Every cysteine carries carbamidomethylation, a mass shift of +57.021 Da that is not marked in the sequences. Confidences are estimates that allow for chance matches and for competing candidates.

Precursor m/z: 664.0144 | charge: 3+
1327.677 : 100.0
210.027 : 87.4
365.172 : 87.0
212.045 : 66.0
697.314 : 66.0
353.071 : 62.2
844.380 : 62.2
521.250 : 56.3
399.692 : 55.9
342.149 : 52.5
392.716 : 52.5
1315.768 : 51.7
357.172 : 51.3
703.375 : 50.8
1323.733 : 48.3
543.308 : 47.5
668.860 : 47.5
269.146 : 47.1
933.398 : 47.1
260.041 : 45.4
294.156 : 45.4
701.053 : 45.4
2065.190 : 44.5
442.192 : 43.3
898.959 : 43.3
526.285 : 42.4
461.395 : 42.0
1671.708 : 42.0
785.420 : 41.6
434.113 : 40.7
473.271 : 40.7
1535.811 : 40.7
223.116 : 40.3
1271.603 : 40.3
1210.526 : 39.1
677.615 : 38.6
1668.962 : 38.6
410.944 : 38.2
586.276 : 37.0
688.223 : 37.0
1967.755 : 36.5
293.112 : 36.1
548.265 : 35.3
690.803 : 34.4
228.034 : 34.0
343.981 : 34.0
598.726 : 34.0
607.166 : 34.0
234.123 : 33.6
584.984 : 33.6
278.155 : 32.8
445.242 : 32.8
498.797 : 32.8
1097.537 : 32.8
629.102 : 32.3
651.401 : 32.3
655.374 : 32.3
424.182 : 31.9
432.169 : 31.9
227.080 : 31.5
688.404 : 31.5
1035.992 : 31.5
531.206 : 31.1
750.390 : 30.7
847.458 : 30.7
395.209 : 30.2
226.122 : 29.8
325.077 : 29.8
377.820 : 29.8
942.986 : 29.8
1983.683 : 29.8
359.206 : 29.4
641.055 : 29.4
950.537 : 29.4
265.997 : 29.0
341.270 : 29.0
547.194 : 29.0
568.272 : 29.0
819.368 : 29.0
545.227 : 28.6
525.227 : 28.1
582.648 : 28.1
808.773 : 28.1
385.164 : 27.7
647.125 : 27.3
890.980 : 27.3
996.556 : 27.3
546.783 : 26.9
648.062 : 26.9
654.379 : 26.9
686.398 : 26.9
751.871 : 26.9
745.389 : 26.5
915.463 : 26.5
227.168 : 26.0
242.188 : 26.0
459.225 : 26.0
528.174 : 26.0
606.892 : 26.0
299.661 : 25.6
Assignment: APAQGLLLEGPVFDGYNTK
P(correct): 60%
Also possible: -
What each peak is: y6 at 697.314, y7 at 844.380, b10 at 950.537, y10 at 1097.537

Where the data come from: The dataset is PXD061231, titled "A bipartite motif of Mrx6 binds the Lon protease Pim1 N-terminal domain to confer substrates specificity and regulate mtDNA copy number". This one is from Saccharomyces cerevisiae. Conditions of this sample: material: mitochondria. The protein sample was treated with trypsin for digestion. The measurements were made on impact II. Charge deconvolution was applied to those fragments whose charge was readable.